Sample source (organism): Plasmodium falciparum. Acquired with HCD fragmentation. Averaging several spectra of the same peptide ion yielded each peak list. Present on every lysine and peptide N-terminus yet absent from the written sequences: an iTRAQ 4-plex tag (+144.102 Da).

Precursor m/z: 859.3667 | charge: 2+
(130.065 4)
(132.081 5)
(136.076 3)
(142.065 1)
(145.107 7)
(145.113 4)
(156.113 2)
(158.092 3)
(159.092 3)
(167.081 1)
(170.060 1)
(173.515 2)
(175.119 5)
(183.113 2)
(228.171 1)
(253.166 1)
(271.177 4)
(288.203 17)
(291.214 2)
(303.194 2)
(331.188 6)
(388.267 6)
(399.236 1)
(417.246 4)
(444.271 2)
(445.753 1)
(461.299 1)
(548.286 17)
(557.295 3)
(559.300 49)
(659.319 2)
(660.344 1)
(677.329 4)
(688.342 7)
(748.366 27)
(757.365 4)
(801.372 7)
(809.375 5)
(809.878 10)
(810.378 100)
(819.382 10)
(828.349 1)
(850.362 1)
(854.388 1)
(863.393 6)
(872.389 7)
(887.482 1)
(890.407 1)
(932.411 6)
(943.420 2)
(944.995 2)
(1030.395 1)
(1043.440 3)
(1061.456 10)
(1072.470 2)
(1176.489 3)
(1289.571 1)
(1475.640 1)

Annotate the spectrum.
145.107: intact tag | 158.092: y1-NH3 | 159.092: imm(W) | 175.119: y1 | 271.177: y2-NH3 | 288.203: y2 | 303.194: a1 | 331.188: b1 | 399.236: y3-H2O | 417.246: y3 | 444.271: b2 | 548.286: y4 | 559.300: b3 | 659.319: y5-H2O | 660.344: a4 | 677.329: y5 | 688.342: b4 | 748.366: y6 | 757.365: b5-H3PO4 | 810.378: precursor-H3PO4^2 | 850.362: precursor-H2O^2 | 863.393: y7 | 872.389: b6-H3PO4 | 932.411: y8-H3PO4 | 943.420: b7-H3PO4 | 1030.395: y8 | 1061.456: y9-H3PO4 | 1072.470: b8-H3PO4 | 1176.489: y10-H3PO4 | 1289.571: y11-H3PO4

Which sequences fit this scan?
WLDES[Phospho]DAEMELR, firm, 99%